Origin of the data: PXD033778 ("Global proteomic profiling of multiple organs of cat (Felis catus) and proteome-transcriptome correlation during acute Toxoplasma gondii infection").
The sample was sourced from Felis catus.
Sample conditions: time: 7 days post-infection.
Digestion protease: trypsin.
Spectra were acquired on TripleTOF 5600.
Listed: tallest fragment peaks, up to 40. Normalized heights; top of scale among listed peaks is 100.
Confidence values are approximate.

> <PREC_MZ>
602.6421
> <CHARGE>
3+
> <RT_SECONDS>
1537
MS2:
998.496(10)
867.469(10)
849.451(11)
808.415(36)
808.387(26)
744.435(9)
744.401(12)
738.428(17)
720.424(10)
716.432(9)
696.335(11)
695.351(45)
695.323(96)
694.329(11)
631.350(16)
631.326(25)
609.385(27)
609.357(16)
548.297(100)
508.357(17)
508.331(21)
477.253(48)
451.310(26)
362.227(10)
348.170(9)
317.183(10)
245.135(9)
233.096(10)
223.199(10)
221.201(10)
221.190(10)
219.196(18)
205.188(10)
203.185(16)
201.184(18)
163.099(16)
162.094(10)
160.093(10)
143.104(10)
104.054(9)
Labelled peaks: 104.054 immonium M, 362.227 b1+, 451.310 y1+, 477.253 b2+, 508.331 y2+, 548.297 b3+, 609.385 y3+, 631.326 b4-CH4SO+, 695.323 b4+, 738.428 y4+, 808.415 b5+, 849.451 y5-H2O+, 867.469 y5+, 998.496 y6+
First choice: [iTRAQ8plex]-GDAM[Oxidation]IMEETGK[iTRAQ8plex] (very high)
Mods: an iTRAQ 8-plex tag on the N-terminus, oxidation on M4 and an iTRAQ 8-plex tag on K11; Molecular formula: C61[13C]14H128N18[15N]2O26S2; Precursor mass error: -6.4 ppm; Explained intensity: 55%; Protein's organism: Felis catus; Observed mass: 1804.904 Da; Order not fixed by the main ion series: none